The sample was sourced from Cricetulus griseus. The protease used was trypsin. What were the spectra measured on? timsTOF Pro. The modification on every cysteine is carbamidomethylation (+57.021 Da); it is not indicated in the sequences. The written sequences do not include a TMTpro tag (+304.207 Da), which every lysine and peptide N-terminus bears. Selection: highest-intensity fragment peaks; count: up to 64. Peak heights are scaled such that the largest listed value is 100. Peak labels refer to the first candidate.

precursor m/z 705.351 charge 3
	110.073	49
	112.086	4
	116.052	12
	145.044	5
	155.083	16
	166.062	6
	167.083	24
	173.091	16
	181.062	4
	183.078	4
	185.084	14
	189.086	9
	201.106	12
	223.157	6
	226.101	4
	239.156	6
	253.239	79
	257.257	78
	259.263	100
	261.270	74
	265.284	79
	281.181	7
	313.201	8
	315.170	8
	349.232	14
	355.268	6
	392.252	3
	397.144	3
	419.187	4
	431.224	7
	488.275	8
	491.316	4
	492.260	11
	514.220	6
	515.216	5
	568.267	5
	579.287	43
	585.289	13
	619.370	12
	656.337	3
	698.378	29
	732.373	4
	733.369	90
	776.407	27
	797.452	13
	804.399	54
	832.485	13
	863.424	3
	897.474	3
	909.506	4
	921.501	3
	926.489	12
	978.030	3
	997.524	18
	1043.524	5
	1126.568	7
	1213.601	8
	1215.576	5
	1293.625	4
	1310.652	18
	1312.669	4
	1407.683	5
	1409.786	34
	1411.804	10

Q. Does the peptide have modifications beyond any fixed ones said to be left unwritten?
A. None to report.

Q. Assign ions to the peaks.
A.
mz,ion
733.369,b5
804.399,b6
110.073,imm(H)
579.287,b3
698.378,y5
776.407,a6
997.524,y8
1310.652,y11
585.289,y4
797.452,y6
926.489,y7
1213.601,y10
1126.568,y9
568.267,y4-NH3
112.086,imm(R-NH3)
1293.625,y11-NH3

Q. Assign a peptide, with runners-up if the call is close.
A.
#1 GCGPGAPSEAEVLHLCR	high, 99%

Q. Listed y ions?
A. y4, y5, y6, y7, y8, y9, y10 and y11.

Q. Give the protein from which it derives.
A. 1-phosphatidylinositol 4,5-bisphosphate phosphodiesterase gamma (Plcg1, A0A9J7K9A8), residues 11 to 27.